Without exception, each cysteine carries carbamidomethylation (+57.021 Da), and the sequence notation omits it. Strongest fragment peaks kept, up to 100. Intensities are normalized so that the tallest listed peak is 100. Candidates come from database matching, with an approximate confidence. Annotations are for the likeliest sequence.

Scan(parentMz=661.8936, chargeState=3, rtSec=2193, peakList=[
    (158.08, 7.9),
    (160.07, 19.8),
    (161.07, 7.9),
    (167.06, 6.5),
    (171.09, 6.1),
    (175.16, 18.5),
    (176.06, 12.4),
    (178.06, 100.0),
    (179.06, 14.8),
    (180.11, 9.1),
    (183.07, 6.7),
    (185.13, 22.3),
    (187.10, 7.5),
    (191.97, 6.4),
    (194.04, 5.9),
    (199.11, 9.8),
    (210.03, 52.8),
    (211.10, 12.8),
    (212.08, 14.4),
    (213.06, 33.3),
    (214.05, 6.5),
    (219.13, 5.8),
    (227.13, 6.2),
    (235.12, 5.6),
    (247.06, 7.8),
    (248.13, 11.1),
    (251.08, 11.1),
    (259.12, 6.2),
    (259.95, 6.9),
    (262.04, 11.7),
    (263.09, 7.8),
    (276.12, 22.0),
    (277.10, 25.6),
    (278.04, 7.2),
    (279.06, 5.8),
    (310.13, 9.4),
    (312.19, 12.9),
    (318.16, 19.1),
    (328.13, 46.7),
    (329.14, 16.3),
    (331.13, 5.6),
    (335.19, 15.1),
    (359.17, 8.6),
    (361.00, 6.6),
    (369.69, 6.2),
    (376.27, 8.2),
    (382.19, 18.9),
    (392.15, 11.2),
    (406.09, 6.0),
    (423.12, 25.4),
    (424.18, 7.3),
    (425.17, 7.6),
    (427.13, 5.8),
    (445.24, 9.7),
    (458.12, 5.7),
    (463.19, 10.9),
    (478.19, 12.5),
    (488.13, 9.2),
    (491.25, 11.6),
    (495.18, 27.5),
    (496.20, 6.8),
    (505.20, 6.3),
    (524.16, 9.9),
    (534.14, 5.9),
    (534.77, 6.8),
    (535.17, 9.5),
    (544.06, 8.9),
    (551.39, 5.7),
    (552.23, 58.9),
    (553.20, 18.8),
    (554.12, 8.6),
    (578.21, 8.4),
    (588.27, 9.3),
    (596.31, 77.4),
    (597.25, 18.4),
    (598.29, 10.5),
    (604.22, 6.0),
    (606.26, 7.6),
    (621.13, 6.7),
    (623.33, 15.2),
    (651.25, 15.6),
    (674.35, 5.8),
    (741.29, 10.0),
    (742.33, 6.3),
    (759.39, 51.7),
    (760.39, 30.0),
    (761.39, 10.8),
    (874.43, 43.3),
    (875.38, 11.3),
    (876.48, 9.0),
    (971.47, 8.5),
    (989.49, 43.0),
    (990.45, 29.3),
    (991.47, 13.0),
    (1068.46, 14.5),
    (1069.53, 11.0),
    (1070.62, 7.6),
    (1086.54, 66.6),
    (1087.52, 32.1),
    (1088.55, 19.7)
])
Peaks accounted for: [(175.16, "y1"), (335.19, "y2"), (596.31, "y4"), (759.39, "y5"), (874.43, "y6"), (989.49, "y7"), (1086.54, "y8"), (544.06, "y8++"), (276.12, "b2"), (423.12, "b3"), (552.23, "b4"), (651.25, "b5"), (318.16, "y2-NH3"), (478.19, "y3-NH3"), (534.14, "b4-H2O"), (604.22, "b10-H2O++"), (623.33, "a5"), (248.13, "a2 or y3++"), (495.18, "y3 or y7++"), (424.18, "b3 iso1"), (553.20, "b4 iso1"), (597.25, "y4 iso1"), (760.39, "y5 iso1"), (875.38, "y6 iso1"), (990.45, "y7 iso1"), (1087.52, "y8 iso1")]
First choice: CDM[Oxidation]EVSCPDDYTCCR 99%
Mods: oxidation on M3
Chemical formula: C74H114N22O32S5
Calculated monoisotopic mass: 1982.6573 Da
Error: +0.8 ppm
Explained intensity: 43%
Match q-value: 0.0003
Measured neutral mass: 1982.659 Da
Residues the ladder does not order: C1-D2, S6-C7, T12-C13

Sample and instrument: The peptides come from proteins digested with trypsin. Spectra were acquired by HCD fragmentation. The fragment scans are low resolution (about ±0.5 m/z).